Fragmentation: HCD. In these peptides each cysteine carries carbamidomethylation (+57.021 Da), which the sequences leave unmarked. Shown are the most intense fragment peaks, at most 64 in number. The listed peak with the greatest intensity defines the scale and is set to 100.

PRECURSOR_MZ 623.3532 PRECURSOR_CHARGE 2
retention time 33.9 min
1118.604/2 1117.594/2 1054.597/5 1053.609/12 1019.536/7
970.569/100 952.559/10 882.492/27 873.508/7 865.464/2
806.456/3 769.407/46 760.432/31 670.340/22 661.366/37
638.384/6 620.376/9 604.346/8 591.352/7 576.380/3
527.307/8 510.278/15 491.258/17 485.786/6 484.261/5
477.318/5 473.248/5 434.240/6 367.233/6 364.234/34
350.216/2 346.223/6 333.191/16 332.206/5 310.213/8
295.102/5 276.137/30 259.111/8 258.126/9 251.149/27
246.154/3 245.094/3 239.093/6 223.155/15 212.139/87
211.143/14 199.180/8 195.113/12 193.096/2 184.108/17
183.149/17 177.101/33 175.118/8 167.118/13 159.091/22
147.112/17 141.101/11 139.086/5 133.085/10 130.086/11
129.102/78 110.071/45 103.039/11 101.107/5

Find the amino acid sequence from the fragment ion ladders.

Precursor m/z 623.3532, charge 2+, neutral mass 1244.692 Da.

y ladder as read from the C-terminus, with water plus a proton (19.018) as the base:
y1 147.112: +128.094 = K
y2 333.191: +186.079 = W
y3 434.240: +101.049 = T
y4 491.258: +57.018 = G
y5 604.346: +113.088 = L/I
y6 661.366: +57.020 = G
y7 760.432: +99.066 = V
y8 873.508: +113.076 = L/I
y9 970.569: +97.061 = P
y10 1117.594: +147.025 = M(+15.99)
From the last y ion to the intact peptide (MH+): 128.11 = K

The matching sequence is KM[Oxidation]PIVGLGTWK, which has a calculated mass of 1244.695 Da. The ladders do not distinguish L from I.

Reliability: secure
Ions assigned: 970.569 [y9]; 212.139 [b2-CH4SO]; 129.102 [y1-H2O]; 661.366 [y6]; 760.432 [y7]; 276.137 [b2]; 159.091 [imm. W]; 491.258 [y4]; 147.112 [y1]; 333.191 [y2]; 1053.609 [y10-CH4SO]; 130.086 [y1-NH3]; 952.559 [y9-H2O]; 258.126 [b2-H2O]; 259.111 [b2-NH3]; 604.346 [y5]; 310.213 [internal PIV]; 591.352 [parent-CH4SO++]; 873.508 [y8]; 434.240 [y3]; 367.233 [internal PIVG]; 485.786 [y9++]; 101.107 [a1]; 473.248 [y4-H2O]; 1118.604 [y10 isotope]; 1117.594 [y10]